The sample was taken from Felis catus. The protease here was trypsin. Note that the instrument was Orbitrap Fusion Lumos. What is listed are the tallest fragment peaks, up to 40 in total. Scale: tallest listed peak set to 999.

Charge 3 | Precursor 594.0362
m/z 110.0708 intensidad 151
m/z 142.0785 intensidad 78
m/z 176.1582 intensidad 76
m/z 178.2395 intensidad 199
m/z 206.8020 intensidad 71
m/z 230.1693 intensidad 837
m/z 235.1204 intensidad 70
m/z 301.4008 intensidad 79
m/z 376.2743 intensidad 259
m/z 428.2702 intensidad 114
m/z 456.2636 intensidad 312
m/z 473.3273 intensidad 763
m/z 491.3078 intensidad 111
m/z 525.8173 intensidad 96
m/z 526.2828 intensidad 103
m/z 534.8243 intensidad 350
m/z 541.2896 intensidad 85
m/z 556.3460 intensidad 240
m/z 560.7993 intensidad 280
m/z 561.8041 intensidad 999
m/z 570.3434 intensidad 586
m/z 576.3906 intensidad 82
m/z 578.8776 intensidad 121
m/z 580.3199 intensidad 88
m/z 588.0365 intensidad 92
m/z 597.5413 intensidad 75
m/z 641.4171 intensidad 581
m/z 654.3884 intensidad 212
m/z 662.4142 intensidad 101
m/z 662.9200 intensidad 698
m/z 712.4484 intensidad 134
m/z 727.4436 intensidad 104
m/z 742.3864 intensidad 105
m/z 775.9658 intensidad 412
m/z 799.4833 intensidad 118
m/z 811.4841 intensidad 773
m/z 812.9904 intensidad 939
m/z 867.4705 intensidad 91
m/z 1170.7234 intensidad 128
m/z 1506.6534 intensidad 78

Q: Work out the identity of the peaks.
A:
ion	m/z
cleaved tag	230.1693
y1	376.2743
a2	428.2702
b2	456.2636
y2	473.3273
b5²⁺	491.3078
b6-H2O²⁺	525.8173
b6²⁺	534.8243
b7²⁺	570.3434
y7²⁺	578.8776
precursor-H2O³⁺	588.0365
y4	641.4171
b9²⁺	654.3884
y9²⁺	662.9200
y5	712.4484
y10²⁺	727.4436
y6	799.4833

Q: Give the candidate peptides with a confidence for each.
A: (tmt)-PEPAK(tmt)SAPAPK(tmt) 99%

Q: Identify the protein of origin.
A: Histone H2B (H2BC4, A0ABI7Y7W4), residues 2 to 12; it is shared, with other genes numbering 7.

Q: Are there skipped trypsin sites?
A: 1, namely after K5.

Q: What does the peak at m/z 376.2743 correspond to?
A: The peak at m/z 376.2743 is y1: the last residue (K), charge 1+.